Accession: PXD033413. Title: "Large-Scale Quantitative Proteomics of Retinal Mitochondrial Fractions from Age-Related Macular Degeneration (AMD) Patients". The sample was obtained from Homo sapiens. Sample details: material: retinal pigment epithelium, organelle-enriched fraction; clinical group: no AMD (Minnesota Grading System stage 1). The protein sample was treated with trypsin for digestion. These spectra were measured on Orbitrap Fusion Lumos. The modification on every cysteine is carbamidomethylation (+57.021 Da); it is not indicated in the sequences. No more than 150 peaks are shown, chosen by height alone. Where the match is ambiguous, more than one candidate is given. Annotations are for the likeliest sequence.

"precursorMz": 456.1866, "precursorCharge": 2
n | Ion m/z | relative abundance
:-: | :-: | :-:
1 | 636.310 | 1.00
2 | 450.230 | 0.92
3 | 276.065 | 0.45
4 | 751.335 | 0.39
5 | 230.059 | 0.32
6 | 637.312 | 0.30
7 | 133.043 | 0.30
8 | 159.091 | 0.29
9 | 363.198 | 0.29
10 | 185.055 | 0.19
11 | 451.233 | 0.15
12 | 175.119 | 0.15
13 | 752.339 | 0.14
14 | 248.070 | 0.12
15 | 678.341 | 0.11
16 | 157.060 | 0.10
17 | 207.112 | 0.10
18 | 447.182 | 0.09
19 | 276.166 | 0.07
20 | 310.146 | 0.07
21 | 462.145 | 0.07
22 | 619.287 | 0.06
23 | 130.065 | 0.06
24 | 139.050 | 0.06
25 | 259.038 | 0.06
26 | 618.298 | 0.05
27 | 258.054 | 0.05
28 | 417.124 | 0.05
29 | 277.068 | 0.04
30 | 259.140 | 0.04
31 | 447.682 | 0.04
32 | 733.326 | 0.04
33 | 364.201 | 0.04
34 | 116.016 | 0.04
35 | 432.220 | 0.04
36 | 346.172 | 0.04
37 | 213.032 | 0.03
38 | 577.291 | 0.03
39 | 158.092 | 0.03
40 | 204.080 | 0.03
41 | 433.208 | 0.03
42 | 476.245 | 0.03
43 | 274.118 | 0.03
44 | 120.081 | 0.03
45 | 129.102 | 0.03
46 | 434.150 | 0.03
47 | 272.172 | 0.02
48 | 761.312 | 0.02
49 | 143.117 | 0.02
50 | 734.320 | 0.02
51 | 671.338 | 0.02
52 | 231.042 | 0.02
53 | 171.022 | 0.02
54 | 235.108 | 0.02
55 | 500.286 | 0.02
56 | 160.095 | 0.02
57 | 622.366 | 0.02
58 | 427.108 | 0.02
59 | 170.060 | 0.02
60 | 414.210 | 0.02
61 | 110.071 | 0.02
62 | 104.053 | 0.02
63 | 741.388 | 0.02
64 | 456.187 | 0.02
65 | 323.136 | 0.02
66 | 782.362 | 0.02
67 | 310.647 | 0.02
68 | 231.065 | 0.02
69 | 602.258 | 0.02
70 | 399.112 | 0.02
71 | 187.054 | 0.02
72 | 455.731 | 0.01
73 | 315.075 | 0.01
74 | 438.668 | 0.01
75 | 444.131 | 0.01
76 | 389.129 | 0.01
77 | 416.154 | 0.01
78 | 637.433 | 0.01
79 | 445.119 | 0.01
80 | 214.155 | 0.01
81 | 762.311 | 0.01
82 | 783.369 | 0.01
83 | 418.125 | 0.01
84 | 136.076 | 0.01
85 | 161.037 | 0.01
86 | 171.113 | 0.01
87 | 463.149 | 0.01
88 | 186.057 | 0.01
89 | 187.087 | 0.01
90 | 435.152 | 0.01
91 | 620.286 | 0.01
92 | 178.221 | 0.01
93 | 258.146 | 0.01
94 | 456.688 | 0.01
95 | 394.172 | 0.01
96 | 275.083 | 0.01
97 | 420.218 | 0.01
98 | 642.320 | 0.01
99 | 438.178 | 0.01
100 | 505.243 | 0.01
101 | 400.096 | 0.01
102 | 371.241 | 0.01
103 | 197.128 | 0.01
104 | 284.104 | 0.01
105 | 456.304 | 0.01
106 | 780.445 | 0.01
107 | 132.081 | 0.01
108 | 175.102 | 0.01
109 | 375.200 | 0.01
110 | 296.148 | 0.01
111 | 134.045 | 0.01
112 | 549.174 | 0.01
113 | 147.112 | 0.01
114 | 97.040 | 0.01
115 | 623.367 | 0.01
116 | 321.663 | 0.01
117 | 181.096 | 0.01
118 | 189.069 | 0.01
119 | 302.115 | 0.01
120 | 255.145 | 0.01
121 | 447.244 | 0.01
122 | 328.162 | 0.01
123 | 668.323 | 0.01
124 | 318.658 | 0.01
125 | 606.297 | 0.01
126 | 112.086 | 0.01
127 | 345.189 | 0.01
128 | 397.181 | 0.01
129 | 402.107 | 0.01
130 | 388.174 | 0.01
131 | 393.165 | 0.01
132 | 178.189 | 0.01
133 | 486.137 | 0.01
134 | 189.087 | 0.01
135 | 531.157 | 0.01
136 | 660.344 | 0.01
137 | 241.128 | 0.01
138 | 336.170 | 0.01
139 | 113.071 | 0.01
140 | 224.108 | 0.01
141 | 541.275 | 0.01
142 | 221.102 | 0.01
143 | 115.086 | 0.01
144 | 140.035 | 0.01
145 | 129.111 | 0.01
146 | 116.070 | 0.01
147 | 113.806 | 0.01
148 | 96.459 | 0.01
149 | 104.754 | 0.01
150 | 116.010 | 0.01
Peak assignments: immonium R-NH3 at 112.086 | a1 at 133.043 | a1 iso1 at 134.045 | y1-NH3 at 158.092 | immonium W at 159.091 | immonium W iso1 at 160.095 | y1 at 175.119 | internal ST at 189.087 | a2 at 248.070 | b2-H2O at 258.054 | y2-NH3 at 259.140 | internal WS at 274.118 | b2 at 276.065 | y2 at 276.166 | b2 iso1 at 277.068 | internal DW at 302.115 | y5-NH3^2 at 310.146 | y5-NH3^2 iso1 at 310.647 | y5^2 at 318.658 | y3-H2O at 345.189 | y3-NH3 at 346.172 | y3 at 363.198 | y3 iso1 at 364.201 | y4-H2O at 432.220 | y4-NH3 at 433.208 | a3 at 434.150 | a3 iso1 at 435.152 | b3-H2O at 444.131 | p-H2O^2 at 447.182 | p-H2O^2 iso1 at 447.682 | y4 at 450.230 | y4 iso1 at 451.233 | p^2 at 456.187 | p^2 iso1 at 456.688 | b3 at 462.145 | b3 iso1 at 463.149 | b4 at 549.174 | y5-H2O at 618.298 | y5-NH3 at 619.287 | y5-NH3 iso1 at 620.286 | y5 at 636.310 | y5 iso1 at 637.312 | y6-H2O at 733.326 | y6 at 751.335 | y6 iso1 at 752.339
Proposed sequence: CDWSSTR (prob. 99%)
Formula: C36H54N12O14S
Explained intensity: 71%
Protein match: Integrin alpha-V (ITGAV, P06756)
Position in protein: 89-95
Organism: Homo sapiens
Order not fixed by the main ion series: none